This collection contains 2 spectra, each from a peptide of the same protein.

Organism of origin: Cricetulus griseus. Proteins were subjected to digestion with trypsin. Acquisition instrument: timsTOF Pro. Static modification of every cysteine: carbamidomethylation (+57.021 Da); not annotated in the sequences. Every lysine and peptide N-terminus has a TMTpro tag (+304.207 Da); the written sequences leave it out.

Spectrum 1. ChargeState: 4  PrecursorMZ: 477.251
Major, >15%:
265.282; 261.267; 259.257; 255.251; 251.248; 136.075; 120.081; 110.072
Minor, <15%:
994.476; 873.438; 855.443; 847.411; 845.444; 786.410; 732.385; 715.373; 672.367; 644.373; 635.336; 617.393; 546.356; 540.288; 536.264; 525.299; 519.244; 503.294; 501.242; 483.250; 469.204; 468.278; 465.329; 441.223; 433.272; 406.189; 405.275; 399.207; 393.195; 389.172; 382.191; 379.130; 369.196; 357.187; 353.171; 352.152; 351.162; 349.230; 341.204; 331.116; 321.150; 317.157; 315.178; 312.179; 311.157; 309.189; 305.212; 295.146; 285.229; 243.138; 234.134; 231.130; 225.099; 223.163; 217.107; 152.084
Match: YGFNSHGLSVVEHR
Chance of being right: 0.99
Peak labels:
| m/z | ion |
|---|---|
| 110.072 | immonium H |
| 120.081 | immonium F |
| 136.075 | immonium Y |
| 305.212 | whole tag |
| 312.179 | y2 |
| 441.223 | y3 |
| 468.278 | b1 |
| 525.299 | b2 |
| 540.288 | y4 |
| 644.373 | a3 |
| 672.367 | b3 |
| 786.410 | b4 |
| 845.444 | a5 |
| 873.438 | b5 |

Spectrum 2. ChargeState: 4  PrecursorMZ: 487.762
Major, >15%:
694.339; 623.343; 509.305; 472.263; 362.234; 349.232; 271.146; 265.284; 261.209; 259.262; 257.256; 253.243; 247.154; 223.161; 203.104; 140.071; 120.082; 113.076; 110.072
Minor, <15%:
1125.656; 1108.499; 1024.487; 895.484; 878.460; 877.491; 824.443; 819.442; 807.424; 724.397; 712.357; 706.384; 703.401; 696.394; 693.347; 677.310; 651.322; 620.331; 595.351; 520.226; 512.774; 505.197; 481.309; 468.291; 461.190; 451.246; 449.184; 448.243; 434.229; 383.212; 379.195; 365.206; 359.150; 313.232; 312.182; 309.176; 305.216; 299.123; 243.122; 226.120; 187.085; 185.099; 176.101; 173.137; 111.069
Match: GFNTVTEAIGADHRR
Chance of being right: 0.99
Peak labels:
| m/z | ion |
|---|---|
| 110.072 | immonium H |
| 120.082 | immonium F |
| 305.216 | whole tag |
| 362.234 | b1 |
| 448.243 | y8^2+ |
| 451.246 | y3-17 |
| 481.309 | a2 |
| 509.305 | b2 |
| 512.774 | y9^2+ |
| 595.351 | a3 |
| 623.343 | b3 |
| 693.347 | y6-18 |
| 694.339 | y6-17 |
| 696.394 | a4 |
| 706.384 | b4-18 |
| 724.397 | b4 |
| 807.424 | y7-17 |
| 824.443 | y7 |
| 877.491 | y8-18 |
| 878.460 | y8-17 |
| 895.484 | y8 |

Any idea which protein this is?
Dihydroorotate dehydrogenase (quinone), mitochondrial (Dhodh, G3HAH3).

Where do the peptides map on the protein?
YGFNSHGLSVVEHR (146-159), GFNTVTEAIGADHRR (381-395).

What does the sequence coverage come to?
Residues covered: 29; residues in the protein: 395; coverage: 7%.